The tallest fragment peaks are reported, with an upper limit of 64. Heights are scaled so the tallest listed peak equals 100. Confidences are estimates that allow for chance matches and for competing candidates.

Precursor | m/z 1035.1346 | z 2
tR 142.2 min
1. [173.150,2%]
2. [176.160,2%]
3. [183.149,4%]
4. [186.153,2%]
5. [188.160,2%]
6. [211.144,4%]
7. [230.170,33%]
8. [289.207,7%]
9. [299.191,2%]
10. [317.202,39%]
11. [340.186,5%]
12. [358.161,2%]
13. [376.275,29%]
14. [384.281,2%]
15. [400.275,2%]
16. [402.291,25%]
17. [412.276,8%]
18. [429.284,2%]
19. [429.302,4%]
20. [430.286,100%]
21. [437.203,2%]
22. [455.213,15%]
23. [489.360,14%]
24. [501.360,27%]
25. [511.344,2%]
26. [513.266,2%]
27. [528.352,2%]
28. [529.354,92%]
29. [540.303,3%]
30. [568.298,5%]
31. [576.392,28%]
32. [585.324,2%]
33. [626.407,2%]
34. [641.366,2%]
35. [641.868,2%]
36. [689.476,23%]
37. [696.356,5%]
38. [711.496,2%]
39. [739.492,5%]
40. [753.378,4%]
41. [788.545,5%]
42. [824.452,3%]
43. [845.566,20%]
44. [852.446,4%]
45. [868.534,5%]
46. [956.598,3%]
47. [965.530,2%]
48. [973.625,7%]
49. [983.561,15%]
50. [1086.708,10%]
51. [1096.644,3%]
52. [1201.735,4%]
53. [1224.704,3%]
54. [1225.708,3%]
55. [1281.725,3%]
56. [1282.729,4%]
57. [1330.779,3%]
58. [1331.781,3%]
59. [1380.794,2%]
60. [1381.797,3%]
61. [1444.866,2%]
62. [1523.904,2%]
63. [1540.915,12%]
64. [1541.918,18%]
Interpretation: [TMT6plex]-SLVPLEDLQGVLSLK[TMT6plex]
Est. probability: 0.99
Formula: C89[13C]8H167N19[15N]2O27; Calculated monoisotopic mass: 2068.2549 Da; Precursor mass error: -0.1 ppm; Matched intensity: 92%; Bonds covered: 14 of 14; Organism: Drosophila melanogaster; Order not fixed by the main ion series: none
Fragment assignments: 430.29: b2, 529.35: b3, 317.20: b1, 230.17: whole tag, 376.28: y1, 576.39: y3, 501.36: a3, 402.29: a2, 689.48: y4, 845.57: y6, 1541.92: y12+i, 455.21: internal PLED, 983.56: b7, 489.36: y2, 1540.92: y12, 1086.71: y8, 412.28: b2-H2O, 973.63: y7, 289.21: a1, 788.55: y5, 739.49: b5, 340.19: internal PLE, 696.36: internal PLEDLQ, 868.53: b6, 568.30: internal PLEDL, 1201.74: y9, 183.15: internal PL-CO, 1282.73: b10+i, 211.14: internal PL, 1096.64: b8, 1281.73: b10, 1381.80: b11+i, 956.60: y7-NH3, 1225.71: b9+i, 1331.78: y10+i, 1224.70: b9, 1330.78: y10, 1380.79: b11, 626.41: b4, 358.16: internal LED, 711.50: a5, 511.34: b3-H2O

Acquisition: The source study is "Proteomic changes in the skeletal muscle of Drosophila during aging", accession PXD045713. The sample was prepared from Drosophila melanogaster. Conditions of this sample: run type: fraction series; strain: w1118; material: thorax (skeletal muscle), male; mixed conditions: age 1 week and 8 weeks; fraction: 7. Digestion was done with trypsin. Fragmentation was carried out by HCD, with Orbitrap Fusion as the instrument.